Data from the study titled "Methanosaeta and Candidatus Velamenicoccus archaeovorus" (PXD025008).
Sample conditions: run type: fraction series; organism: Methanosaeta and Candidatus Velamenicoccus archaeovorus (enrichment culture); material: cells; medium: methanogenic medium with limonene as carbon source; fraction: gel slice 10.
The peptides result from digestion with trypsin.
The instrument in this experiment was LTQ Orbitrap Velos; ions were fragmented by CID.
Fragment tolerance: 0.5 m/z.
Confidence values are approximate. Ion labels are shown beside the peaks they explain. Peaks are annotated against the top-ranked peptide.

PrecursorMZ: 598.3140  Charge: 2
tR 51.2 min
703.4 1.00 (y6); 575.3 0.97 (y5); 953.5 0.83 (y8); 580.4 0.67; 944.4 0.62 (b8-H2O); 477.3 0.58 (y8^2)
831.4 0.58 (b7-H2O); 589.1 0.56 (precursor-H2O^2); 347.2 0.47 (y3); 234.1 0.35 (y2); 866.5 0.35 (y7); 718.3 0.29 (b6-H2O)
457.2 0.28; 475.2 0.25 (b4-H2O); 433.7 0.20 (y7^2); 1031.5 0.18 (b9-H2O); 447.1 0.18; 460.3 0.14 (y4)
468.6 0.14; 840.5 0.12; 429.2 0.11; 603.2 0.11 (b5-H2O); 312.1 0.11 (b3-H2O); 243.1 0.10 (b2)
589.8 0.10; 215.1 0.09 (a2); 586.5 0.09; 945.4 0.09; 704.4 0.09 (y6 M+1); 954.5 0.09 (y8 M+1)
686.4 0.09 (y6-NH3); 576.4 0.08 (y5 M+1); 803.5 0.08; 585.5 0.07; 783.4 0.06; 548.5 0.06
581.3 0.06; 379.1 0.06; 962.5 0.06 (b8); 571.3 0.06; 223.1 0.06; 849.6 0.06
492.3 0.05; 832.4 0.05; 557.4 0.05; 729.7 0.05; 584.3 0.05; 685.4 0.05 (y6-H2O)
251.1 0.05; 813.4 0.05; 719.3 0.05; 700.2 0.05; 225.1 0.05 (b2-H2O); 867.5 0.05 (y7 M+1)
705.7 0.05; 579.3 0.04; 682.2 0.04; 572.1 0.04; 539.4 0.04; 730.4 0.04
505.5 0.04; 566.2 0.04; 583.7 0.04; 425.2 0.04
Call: ELSYQDILSK [confident, 99%]
PTMs: none | Formula: C53H86N12O19 | Theoretical neutral mass: 1194.6132 Da | Share of listed intensity explained: 72% | Bond coverage: 7 of 9 | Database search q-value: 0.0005 | Observed mass: 1194.613 Da